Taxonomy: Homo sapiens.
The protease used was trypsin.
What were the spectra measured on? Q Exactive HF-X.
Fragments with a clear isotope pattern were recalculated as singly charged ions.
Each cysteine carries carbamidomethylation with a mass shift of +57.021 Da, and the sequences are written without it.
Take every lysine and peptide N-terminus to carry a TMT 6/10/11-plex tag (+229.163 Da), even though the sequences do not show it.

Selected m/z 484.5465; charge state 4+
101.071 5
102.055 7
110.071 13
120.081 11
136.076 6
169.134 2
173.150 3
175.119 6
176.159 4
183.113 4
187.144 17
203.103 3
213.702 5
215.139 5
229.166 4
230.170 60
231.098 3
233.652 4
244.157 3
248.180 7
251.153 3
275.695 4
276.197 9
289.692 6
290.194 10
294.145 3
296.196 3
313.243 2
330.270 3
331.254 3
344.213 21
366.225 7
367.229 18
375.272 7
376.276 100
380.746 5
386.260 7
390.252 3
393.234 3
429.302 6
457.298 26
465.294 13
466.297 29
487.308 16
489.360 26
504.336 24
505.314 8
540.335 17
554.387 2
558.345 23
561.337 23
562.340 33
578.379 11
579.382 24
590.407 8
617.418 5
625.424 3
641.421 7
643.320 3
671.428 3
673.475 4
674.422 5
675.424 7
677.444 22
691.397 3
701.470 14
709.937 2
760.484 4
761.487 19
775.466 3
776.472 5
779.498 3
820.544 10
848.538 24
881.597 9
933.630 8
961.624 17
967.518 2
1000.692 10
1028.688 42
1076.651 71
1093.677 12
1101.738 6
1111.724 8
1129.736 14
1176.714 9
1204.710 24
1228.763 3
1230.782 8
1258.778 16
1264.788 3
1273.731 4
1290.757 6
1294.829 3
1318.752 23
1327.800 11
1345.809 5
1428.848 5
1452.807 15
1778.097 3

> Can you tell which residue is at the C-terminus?
Lysine [K].

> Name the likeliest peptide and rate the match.
NKFLDQNLQK
P(correct): 0.99

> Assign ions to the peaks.
ion	m/z
immonium Q	101.07
immonium F	120.08
tag ion	230.17
y2-NH3++	244.16
b1+	344.21
y1+	376.28
y2-NH3+	487.31
y2+	504.34
y3+	617.42
a2+	673.48
b2+	701.47
a3+	820.54
b3+	848.54
a4+	933.63
b4+	961.62
b5+	1076.65
a6+	1176.71
b6+	1204.71
a7+	1290.76
b7+	1318.75

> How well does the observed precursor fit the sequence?
theoretical_mz=484.5462; error=+0.6 ppm.

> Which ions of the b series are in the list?
b1, b2, b3, b4, b5, b6 and b7.